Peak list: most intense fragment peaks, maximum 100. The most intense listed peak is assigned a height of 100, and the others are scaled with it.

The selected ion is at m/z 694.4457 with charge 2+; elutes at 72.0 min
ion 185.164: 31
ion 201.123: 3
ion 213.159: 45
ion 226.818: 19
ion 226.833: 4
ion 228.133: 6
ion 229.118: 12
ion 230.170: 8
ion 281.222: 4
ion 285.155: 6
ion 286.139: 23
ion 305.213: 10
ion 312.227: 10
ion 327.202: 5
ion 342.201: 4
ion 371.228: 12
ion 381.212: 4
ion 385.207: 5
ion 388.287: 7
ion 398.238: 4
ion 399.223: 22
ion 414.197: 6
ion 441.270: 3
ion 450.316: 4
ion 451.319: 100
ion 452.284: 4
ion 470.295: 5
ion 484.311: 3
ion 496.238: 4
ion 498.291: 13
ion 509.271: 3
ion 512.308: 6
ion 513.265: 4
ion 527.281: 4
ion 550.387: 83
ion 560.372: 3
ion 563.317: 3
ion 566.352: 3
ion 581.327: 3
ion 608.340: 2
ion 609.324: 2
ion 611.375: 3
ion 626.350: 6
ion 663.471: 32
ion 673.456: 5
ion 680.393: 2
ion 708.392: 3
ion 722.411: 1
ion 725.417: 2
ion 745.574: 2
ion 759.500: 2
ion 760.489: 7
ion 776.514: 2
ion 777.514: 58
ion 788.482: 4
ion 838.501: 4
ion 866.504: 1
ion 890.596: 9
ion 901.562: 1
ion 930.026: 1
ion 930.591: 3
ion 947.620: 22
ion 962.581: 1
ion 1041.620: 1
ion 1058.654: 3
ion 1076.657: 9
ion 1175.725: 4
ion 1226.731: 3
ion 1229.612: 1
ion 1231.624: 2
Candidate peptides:
#1 VIVEGINLVK[TMTpro]: 99%
Share of listed intensity explained: 79%
Bonds covered: 8 of 9
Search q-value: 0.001
Observed mass: 1386.877 Da
Residues whose order the peaks leave open: V1-I2
Labelled peaks:
451.319: y1
550.387: y2
663.471: y3
777.514: y4
890.596: y5
947.620: y6
1076.657: y7
1175.725: y8
213.159: b2
312.227: b3
441.270: b4
498.291: b5
611.375: b6
725.417: b7
838.501: b8
759.500: y4-H2O
760.489: y4-NH3
930.591: y6-NH3
1058.654: y7-H2O
708.392: b7-NH3
185.164: a2
470.295: a5
201.123: internal VE-CO
228.133: internal IN
229.118: internal VE
285.155: internal GIN
286.139: internal VEG
327.202: internal NLV
342.201: internal IVE
398.238: internal GINL
399.223: internal IVEG
414.197: internal EGIN
305.213: intact tag

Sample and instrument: The peptides come from proteins digested with trypsin. The instrument was Orbitrap Fusion Lumos.